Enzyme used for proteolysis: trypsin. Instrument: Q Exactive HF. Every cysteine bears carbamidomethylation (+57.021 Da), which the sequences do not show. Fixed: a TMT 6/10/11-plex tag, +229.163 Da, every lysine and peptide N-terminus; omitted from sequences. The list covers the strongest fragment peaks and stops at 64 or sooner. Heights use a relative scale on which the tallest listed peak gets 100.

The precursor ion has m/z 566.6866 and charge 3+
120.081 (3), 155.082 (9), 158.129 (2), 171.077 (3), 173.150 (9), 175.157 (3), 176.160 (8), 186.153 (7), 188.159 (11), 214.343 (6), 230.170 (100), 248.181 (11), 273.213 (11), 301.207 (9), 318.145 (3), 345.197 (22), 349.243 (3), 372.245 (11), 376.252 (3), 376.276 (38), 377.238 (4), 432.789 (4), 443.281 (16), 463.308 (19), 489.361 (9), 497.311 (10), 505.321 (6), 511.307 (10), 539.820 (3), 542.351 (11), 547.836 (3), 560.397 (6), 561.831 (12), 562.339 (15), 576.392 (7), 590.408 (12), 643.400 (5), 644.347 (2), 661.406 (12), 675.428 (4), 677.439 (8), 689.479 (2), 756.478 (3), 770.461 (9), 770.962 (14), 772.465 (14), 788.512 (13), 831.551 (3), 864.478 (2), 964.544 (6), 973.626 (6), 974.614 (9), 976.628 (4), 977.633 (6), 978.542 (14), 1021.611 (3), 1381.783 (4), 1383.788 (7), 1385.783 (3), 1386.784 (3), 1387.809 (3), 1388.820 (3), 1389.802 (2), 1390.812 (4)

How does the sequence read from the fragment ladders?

The precursor ion at m/z 566.6866 carries charge 3+, so its neutral mass is 1697.038 Da.

The y series goes from the C-terminus, and its starting value is water plus a proton (19.018):
y1 376.276: +357.258 = K(+229.16)
y2 463.308: +87.032 = S
y3 576.392: +113.084 = L/I
y4 677.439: +101.047 = T
y? 964.544: +287.105 = residues left unassigned
Final y -> MH+: 733.50 = possibly F + K(+229.16), after taking off the terminal +229.16 (order not shown)

b ions, from the N-terminus, starting at a proton (1.007):
b1 377.238: +376.231 = F with the terminal +229.16
b? 1021.611: +644.373 = residues left unassigned

Across the two ladders, b 377.238 to the complement of y 964.544: 357.27 = K(+229.16)

Partial sequence: FK{287.105}TLSK. Each L may be isoleucine.

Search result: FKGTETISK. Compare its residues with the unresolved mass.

287.105 = GTE (calculated 287.112)
The whole peptide comes to 1697.033 Da, against 1697.038 measured.

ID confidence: secure, 99%
Identified fragments: 230.170 (tag ion); 376.276 (y1); 463.308 (y2); 661.406 (y8++); 561.831 (b6++); 511.307 (b5++); 677.439 (y4); 576.392 (y3); 964.544 (y7); 377.238 (b1); 1021.611 (b5); 120.081 (F immonium); 349.243 (a1)
Probably mixed in: AAAVTLK, charge 2, m/z 566.38; its peaks: 372.245 (b2); 443.281 (b3); 489.361 (y2); 542.351 (b4); 590.408 (y3); 643.400 (b5); 689.479 (y4); 756.478 (b6); 831.551 (y6)